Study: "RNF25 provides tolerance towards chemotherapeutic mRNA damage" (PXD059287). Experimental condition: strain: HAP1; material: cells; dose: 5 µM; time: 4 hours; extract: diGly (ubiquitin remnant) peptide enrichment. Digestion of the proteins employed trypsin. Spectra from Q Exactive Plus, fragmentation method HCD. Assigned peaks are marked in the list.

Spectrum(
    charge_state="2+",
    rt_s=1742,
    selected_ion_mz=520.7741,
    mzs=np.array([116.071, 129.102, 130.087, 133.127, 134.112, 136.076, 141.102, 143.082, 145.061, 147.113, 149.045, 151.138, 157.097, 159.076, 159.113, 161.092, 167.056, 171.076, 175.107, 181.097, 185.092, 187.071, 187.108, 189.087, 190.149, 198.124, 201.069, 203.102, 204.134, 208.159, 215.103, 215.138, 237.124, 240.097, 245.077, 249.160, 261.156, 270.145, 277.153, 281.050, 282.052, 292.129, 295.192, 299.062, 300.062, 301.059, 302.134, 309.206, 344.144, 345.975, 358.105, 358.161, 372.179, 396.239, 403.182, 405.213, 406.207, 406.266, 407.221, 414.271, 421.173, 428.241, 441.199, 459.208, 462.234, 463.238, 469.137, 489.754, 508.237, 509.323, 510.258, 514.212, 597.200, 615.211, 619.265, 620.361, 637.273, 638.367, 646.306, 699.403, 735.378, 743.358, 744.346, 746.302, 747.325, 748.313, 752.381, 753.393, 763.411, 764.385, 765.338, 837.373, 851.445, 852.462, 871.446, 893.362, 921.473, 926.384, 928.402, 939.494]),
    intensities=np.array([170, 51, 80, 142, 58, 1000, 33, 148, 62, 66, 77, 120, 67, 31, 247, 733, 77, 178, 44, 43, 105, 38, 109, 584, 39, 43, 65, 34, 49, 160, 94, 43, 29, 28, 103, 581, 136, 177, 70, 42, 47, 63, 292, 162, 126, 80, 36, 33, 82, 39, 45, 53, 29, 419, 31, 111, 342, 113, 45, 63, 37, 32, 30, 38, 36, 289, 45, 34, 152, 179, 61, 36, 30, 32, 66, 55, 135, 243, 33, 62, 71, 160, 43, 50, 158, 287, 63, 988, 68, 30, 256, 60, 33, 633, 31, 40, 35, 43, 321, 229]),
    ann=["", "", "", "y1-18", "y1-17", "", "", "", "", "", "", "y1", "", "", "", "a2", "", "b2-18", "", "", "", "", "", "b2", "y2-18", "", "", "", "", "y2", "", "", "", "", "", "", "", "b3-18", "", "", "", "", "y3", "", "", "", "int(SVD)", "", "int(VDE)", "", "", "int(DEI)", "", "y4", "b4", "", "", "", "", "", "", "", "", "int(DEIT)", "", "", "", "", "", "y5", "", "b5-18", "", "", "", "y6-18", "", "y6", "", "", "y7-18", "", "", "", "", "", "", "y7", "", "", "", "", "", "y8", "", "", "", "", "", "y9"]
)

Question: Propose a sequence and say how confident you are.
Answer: TSVDEITSGK[Label:2H(4)], 0.99